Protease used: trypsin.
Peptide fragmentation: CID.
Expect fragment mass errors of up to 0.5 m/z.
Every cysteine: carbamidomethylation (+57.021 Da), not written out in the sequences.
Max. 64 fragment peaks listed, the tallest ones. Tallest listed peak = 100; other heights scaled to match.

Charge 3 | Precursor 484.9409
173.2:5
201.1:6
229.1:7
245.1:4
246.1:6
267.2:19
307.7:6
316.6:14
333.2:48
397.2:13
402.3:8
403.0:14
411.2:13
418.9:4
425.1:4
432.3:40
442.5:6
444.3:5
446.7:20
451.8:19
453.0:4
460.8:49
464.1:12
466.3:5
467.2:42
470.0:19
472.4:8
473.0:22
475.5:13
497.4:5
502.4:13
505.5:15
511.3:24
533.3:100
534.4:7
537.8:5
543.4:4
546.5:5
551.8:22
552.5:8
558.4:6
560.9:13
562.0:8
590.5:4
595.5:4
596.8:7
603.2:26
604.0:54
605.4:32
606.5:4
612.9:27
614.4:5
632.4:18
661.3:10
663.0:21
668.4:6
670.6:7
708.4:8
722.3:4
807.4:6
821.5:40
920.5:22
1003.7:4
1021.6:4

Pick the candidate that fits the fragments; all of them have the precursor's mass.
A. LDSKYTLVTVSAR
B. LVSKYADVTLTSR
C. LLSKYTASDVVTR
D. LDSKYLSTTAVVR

Answer: A

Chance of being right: 99%
What each peak is:
m/z 201.1: a2
m/z 246.1: y2
m/z 267.2: y5(2+)
m/z 316.6: y6(2+)
m/z 333.2: y3
m/z 411.2: b7(2+)
m/z 432.3: y4
m/z 444.3: b4
m/z 451.8: b8-H2O(2+)
m/z 460.8: b8(2+)
m/z 502.4: b9-H2O(2+)
m/z 505.5: y9(2+)
m/z 511.3: b9(2+)
m/z 533.3: y5
m/z 534.4: y5+i
m/z 551.8: b10-H2O(2+)
m/z 595.5: b11-H2O(2+)
m/z 604.0: y11-H2O(2+) or b11(2+)
m/z 612.9: y11(2+)
m/z 614.4: y6-H2O
m/z 632.4: y6
m/z 661.3: y12-H2O(2+)
m/z 670.6: y12(2+)
m/z 708.4: b6
m/z 821.5: b7
m/z 920.5: b8
m/z 1021.6: b9